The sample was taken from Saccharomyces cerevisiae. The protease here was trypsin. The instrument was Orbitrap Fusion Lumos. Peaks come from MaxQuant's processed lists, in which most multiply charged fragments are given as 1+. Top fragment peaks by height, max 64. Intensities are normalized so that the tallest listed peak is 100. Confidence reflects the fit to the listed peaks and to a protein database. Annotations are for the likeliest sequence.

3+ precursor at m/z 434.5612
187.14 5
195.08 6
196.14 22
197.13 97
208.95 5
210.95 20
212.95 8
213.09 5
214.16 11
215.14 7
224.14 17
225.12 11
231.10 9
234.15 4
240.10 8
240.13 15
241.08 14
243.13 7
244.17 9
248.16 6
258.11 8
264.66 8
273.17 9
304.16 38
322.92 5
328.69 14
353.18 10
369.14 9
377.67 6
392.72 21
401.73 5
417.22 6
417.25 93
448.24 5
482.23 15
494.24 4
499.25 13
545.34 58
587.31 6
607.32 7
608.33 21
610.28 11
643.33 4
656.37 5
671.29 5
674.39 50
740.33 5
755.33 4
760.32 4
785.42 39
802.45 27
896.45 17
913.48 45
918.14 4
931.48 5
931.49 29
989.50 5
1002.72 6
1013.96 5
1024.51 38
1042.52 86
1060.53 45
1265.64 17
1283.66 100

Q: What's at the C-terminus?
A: R = arginine.

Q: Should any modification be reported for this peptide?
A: No, none to report.

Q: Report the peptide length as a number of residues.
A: Peptide length = 10 residues.

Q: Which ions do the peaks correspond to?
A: {"304.16": "y2", "417.25": "y3", "545.34": "y4", "273.17": "y4 2+", "674.39": "y5", "802.45": "y6", "401.73": "y6 2+", "931.48": "y7", "1060.53": "y8", "587.31": "y9 2+", "264.66": "y4-NH3 2+", "656.37": "y5-H2O", "328.69": "y5-H2O 2+", "785.42": "y6-NH3", "392.72": "y6-H2O 2+", "913.48": "y7-H2O", "1042.52": "y8-H2O", "224.14": "b2-H2O", "225.12": "b2-NH3", "353.18": "b3-H2O", "482.23": "b4-H2O", "610.28": "b5-H2O", "214.16": "a2", "215.14": "LE-CO internal", "240.10": "EQ-H2O internal", "243.13": "LE internal", "258.11": "EQ internal"}

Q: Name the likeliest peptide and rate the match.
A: QLEEQEKLER
How sure: 99%

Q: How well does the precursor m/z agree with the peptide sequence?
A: Using the theoretical m/z of 434.5614, one obtains an error of -0.4 ppm.